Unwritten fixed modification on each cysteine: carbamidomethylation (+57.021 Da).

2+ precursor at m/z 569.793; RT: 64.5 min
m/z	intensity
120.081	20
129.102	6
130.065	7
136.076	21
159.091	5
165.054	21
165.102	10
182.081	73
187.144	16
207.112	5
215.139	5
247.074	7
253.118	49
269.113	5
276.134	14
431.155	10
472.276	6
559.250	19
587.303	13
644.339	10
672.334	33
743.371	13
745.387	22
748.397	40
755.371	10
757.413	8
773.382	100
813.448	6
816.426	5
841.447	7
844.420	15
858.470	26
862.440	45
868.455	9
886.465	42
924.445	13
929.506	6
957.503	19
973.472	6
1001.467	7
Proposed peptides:
* TLKEDWIAY (confidence 0.99)
Chemical formula: C54H79N11O16
Calculated mass: 1137.5706 Da
Bonds covered: 6 of 8
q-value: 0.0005
From protein: Mitogen-activated protein kinase kinase kinase kinase 4 (MAP4K4, O95819)
Precursor neutral mass: 1137.571 Da
Assignments:
- Y immonium, 136.076
- W immonium, 159.091
- y1, 182.081
- a2, 187.144
- b2, 215.139
- y2, 253.118
- int EDW, 431.155
- b4, 472.276
- int KEDW, 559.250
- b5, 587.303
- a6, 745.387
- b6-18, 755.371
- b6, 773.382
- a7, 858.470
- b7-18, 868.455
- b7, 886.465
- y7, 924.445
- a8, 929.506
- b8, 957.503

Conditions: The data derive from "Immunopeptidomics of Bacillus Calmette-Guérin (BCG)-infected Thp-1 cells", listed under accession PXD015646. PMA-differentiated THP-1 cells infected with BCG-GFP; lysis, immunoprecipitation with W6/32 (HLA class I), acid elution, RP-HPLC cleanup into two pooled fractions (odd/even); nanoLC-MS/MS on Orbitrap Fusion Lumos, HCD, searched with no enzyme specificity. Sample conditions: organism: Homo sapiens infected with Mycobacterium bovis BCG; strain: THP-1; material: macrophage-like cells (PMA-differentiated); treatment: infection with BCG-GFP; extract: HLA class I-bound peptides (W6/32 immunoprecipitation); fraction: pooled odd HPLC fractions. Protease treatment was omitted before the peptides were measured. Instrument = Orbitrap Fusion Lumos.